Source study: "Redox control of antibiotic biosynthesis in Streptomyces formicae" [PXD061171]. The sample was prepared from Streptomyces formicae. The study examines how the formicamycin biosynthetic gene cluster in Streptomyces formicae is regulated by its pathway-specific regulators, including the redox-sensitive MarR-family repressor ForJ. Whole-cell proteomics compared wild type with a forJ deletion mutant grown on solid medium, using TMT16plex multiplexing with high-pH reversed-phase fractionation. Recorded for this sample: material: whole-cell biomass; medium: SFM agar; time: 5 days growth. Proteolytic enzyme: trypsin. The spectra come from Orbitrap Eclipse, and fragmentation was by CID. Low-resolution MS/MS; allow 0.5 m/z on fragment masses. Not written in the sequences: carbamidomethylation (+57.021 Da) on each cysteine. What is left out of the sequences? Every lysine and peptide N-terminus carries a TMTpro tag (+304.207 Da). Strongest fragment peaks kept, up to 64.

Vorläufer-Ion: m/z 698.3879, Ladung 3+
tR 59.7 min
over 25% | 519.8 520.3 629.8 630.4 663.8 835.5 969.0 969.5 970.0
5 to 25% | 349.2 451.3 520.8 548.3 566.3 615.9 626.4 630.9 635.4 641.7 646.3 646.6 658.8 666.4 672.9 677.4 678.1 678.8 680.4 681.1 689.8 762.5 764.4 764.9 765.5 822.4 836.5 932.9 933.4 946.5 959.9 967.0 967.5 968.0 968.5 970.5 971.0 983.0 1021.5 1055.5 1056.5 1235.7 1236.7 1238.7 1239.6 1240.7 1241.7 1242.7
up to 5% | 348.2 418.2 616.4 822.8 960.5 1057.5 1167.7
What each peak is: 451.3 y1 +K, 566.3 y2 +D, 835.5 y5 +PGD, 418.2 y5^2, 1055.5 y7 +GY, 519.8 b3^2 +KWD, 630.4 b5^2 +GY, 764.9 b8^2 +PGD, 822.4 b9^2 +D, 1021.5 b3-NH3, 1240.7 b5-H2O
Likeliest peptide: KWDGYPGDDK, secure, 99%
Elemental formula: C77[13C]21H148N16[15N]6O27; Monoisotopic mass: 2092.1411 Da; Precursor error: +0.4 ppm; Explained intensity: 23%; Bonds covered: 4 of 9; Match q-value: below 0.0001; Observed mass: 2092.142 Da